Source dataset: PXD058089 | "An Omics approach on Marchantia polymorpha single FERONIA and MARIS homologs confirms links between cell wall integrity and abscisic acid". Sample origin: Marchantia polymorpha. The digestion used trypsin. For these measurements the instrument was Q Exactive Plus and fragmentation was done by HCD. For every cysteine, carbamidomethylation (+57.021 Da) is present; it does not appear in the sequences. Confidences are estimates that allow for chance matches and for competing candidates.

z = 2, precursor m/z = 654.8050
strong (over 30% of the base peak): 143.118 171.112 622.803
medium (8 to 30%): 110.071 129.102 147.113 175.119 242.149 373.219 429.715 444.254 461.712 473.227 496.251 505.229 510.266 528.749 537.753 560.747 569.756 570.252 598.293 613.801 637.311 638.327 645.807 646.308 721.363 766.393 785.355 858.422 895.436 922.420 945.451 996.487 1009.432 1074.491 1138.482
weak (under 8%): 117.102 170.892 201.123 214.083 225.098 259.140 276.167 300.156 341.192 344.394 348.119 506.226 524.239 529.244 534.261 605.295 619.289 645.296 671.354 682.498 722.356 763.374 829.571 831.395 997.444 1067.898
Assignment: AVESHM(+15.99)QSFTR - 99%
PTMs: oxidation on M6 | Precursor mass error: +2.0 ppm | Matched intensity: 62% | Bonds covered: 9 of 10 | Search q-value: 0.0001 | Precursor neutral mass: 1307.595 Da | Order taken from the database: S8-F9
Annotation: 175.119 [y1]; 276.167 [y2]; 510.266 [y4]; 638.327 [y5]; 785.355 [y6]; 922.420 [y7]; 461.712 [y7(2+)]; 505.229 [y8(2+)]; 1138.482 [y9]; 569.756 [y9(2+)]; 619.289 [y10(2+)]; 171.112 [b2]; 300.156 [b3]; 524.239 [b5]; 259.140 [y2-NH3]; 721.363 [y6-CH4SO]; 858.422 [y7-CH4SO]; 429.715 [y7-CH4SO(2+)]; 945.451 [y8-CH4SO]; 473.227 [y8-CH4SO(2+)]; 1074.491 [y9-CH4SO]; 537.753 [y9-CH4SO(2+)]; 560.747 [y9-H2O(2+)]; 143.118 [a2]; 496.251 [a5]; 622.803 [prec-CH4SO(2+)]; 645.807 [prec-H2O(2+)]; 110.071 [H immonium]